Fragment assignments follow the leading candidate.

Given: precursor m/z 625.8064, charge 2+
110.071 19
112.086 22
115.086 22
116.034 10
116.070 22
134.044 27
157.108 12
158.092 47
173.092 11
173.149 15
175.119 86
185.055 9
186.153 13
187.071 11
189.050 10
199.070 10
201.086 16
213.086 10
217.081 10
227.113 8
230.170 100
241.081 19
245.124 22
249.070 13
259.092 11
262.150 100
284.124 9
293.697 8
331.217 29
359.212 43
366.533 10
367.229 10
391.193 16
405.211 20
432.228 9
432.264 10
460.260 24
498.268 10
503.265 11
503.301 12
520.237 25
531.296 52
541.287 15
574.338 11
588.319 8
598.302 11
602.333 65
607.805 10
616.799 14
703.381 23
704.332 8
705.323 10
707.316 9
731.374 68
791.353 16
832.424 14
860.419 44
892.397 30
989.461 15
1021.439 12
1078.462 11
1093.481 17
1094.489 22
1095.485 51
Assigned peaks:
175.119  y1
262.150  y2
391.193  y3
520.237  y4
791.353  y7
892.397  y8
359.212  b1
460.260  b2
531.296  b3
602.333  b4
731.374  b5
860.419  b6
989.461  b7
157.108  y1-H2O
158.092  y1-NH3
245.124  y2-NH3
331.217  a1
432.264  a2
503.301  a3
574.338  a4
703.381  a5
832.424  a6
616.799  precursor-H2O++
173.092  internal TA
199.070  internal ES-H2O
201.086  internal AE
217.081  internal ES
241.081  internal EE-H2O
259.092  internal EE
112.086  imm R-NH3
230.170  cleaved tag
Candidates, best first: {"[+229.1629]-ETAAEEESR": 0.99}
PTMs: a TMT 6/10/11-plex tag on the N-terminus
Molecular formula: C47[13C]4H84N13[15N]O22
Precursor mass error: -0.5 ppm
Intensity explained: 68%
Cleavages seen: 8 of 8
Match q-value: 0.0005
Protein: RNA 5'-monophosphate methyltransferase (BCDIN3D, Q7Z5W3)
Species: Homo sapiens

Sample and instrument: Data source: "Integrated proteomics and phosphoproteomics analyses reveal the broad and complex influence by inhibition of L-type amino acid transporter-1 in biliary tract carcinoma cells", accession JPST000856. Taxon: Homo sapiens. The sample was digested using trypsin. The data come from Q Exactive.